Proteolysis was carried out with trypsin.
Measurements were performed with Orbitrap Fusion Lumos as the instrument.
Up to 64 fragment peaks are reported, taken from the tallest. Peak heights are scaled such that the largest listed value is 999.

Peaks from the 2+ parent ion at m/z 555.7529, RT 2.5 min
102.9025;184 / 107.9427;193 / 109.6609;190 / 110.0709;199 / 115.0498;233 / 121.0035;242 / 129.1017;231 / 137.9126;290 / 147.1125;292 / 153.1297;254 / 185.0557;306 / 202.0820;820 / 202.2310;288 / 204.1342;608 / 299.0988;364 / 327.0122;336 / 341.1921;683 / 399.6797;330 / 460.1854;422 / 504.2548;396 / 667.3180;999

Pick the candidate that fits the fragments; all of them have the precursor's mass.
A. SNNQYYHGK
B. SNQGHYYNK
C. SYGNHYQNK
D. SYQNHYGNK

The answer is A. Matched b and y fragment ions: 6 for A, 2 for B, 1 for C and 1 for D.

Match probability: 0.99
Identified fragments:
  147.1125 y1
  204.1342 y2
  341.1921 y3
  504.2548 y4
  667.3180 y5
  202.0820 b2
  129.1017 y1-H2O
  185.0557 b2-NH3
  299.0988 b3-NH3
  110.0709 Imm-H